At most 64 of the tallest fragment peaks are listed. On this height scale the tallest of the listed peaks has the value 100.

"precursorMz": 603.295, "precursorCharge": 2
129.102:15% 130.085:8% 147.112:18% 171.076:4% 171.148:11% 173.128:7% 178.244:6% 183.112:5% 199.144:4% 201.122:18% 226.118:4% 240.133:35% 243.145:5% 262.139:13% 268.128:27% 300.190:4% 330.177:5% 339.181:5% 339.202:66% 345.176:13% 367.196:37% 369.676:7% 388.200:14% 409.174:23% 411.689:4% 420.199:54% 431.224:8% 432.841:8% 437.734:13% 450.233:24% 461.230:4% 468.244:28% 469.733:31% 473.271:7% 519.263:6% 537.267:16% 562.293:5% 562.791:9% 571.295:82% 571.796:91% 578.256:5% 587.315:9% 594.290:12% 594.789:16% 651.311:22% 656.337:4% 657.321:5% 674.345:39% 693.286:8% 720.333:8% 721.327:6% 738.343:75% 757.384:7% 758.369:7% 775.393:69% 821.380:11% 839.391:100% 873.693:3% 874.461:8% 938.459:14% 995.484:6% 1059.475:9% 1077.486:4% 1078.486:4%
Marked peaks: y1+ 147.112 | y2+ 262.139 | y3+ 409.174 | y4+ 537.267 | y5+ 651.311 | y6+ 738.343 | y6++ 369.676 | y7+ 839.391 | y7++ 420.199 | y8+ 938.459 | y8++ 469.733 | y9++ 519.263 | b3+ 268.128 | b4+ 367.196 | b5+ 468.244 | b10+ 1059.475 | y1-H2O+ 129.102 | y1-NH3+ 130.085 | y3-CH4SO+ 345.176 | y4-CH4SO+ 473.271 | y5-CH4SO+ 587.315 | y6-CH4SO+ 674.345 | y6-H2O+ 720.333 | y7-CH4SO+ 775.393 | y7-H2O+ 821.380 | y7-CH4SO++ 388.200 | y7-NH3++ 411.689 | y8-CH4SO+ 874.461 | y8-CH4SO++ 437.734 | b5-H2O+ 450.233 | a3+ 240.133 | a4+ 339.202 | p-CH4SO++ 571.295 | p-H2O++ 594.290 | int(VV-CO) 171.148 | int(VT-CO) 173.128 | int(VT-H2O) 183.112 | int(VV) 199.144 | int(VT) 201.122 | int(NK) 243.145 | int(VVT) 300.190 | int(SNK) 330.177 | int(TSNK) 431.224 | p-CH4SO++ M+1 571.796 | p-H2O++ M+1 594.789
Peptide: [Gln->pyro-Glu]-QGVVTSNKM[Oxidation]DK [0.99]
PTMs: cyclisation to pyroglutamate on the N-terminus and oxidation on M9 | Chemical formula: C49H84N14O19S | Explained intensity: 91% | Bonds covered: 9 of 10 | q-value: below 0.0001 | Source protein: Small ribosomal subunit protein uS17 (rpsQ, A0A0H5B2S8) | Organism: Prevotella intermedia | Observed mass: 1204.575 Da

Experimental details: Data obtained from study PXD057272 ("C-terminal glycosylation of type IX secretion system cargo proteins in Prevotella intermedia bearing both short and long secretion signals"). Taxonomy: Prevotella intermedia ATCC 25611 = DSM 20706. The sample: strain: ATCC 25611; medium: brain-heart infusion and tryptic soy broth with hemin, vitamin K and cysteine; time: 24 h growth. Digestion protease: trypsin. The instrument in this experiment was Orbitrap Fusion Lumos.